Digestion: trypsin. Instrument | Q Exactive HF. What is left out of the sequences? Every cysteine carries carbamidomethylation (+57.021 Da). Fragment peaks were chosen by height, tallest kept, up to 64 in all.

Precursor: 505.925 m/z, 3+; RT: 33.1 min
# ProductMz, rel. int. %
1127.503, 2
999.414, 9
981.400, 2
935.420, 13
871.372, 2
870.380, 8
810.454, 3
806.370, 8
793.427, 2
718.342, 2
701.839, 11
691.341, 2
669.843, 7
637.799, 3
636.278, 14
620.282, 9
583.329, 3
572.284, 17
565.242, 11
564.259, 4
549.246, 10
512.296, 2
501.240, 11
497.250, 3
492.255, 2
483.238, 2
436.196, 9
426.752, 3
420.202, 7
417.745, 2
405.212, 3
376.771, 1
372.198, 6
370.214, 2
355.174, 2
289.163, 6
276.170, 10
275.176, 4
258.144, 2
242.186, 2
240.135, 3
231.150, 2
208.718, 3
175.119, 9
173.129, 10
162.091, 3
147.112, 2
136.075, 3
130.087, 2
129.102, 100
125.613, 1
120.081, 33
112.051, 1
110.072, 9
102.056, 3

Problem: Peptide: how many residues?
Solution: Residue count: 12.

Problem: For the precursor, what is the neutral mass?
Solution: Using (m/z − 1.00728) × 3, the mass is 1514.753 Da.

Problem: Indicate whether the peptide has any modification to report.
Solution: Yes (oxidation on M10).

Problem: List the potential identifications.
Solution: IKFKESFAEM[+15.9949]NR 99%

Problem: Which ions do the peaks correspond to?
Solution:
175.12,y1
289.16,y2
436.20,y3
565.24,y4
636.28,y5
870.38,y7
999.41,y8
1127.50,y9
564.26,y9^2
637.80,y10^2
701.84,y11^2
242.19,b2
372.20,y3-CH4SO
501.24,y4-CH4SO
935.42,y8-CH4SO
981.40,y8-H2O
669.84,y11-CH4SO^2
405.21,FKE internal
102.06,imm. E
120.08,imm. F

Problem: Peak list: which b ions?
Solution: b2.

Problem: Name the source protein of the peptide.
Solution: Cytochrome c oxidase subunit 4 isoform 1, mitochondrial (COX4I1, P13073), residues 84 to 95.

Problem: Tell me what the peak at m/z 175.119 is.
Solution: m/z 175.119 is assigned as y1, that is, the last residue (R), charge 1+.